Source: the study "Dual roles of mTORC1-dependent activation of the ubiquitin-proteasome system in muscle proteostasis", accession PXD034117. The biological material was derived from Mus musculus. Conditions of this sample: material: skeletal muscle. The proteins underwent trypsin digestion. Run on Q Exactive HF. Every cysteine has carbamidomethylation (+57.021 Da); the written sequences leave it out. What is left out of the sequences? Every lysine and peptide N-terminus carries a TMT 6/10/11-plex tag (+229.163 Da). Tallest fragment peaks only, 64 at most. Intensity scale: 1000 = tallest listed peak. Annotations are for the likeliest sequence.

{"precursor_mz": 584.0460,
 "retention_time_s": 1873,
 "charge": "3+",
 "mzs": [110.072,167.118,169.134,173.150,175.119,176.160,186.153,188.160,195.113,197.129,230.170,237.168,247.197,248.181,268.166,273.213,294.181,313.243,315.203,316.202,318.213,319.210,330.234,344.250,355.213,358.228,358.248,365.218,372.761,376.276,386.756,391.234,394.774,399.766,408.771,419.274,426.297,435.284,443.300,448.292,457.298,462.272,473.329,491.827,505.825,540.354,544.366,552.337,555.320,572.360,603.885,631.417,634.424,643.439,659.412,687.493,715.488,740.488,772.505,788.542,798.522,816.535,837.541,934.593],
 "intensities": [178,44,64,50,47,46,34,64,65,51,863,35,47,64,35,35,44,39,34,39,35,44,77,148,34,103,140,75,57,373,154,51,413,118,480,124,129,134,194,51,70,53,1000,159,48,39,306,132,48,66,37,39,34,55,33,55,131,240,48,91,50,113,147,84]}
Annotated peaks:
ion	m/z
y1 +K	376.276
y2 +P	473.329
y2^2	237.168
y3 +A	544.366
y4 +V	643.439
y5 +P	740.488
y6 +P	837.541
y6^2	419.274
y7 +P	934.593
b1 +Q	358.228
b2 +K	715.488
b2^2	358.248
b3 +T	816.535
b3^2	408.771
b4^2 +P	457.298
b5^2 +P	505.825
b7^2 +PV	603.885
b3-H2O	798.522
b3-H2O^2	399.766
b4-H2O^2	448.292
a1	330.234
a2	687.493
a3	788.542
internal-PP-CO	167.118
internal-PV-CO	169.134
internal-PP	195.113
internal-PV	197.129
internal-PVA	268.166
internal-PPV	294.181
internal-PPVA	365.218
internal-PPPV	391.234
internal-PPPVA	462.272
whole tag	230.170
Shortlist:
  QKTPPPVAPK (99%)
Mods: only the fixed ones
Calculated monoisotopic mass: 1749.1121 Da
Precursor mass error: +2.3 ppm
Explained intensity: 67%
Cleavages seen: 9 of 9
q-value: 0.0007
Protein match: Synaptopodin-2 (Synpo2, Q91YE8)
Protein's organism: Mus musculus
Precursor neutral mass: 1749.116 Da
Stretches of unproven order: none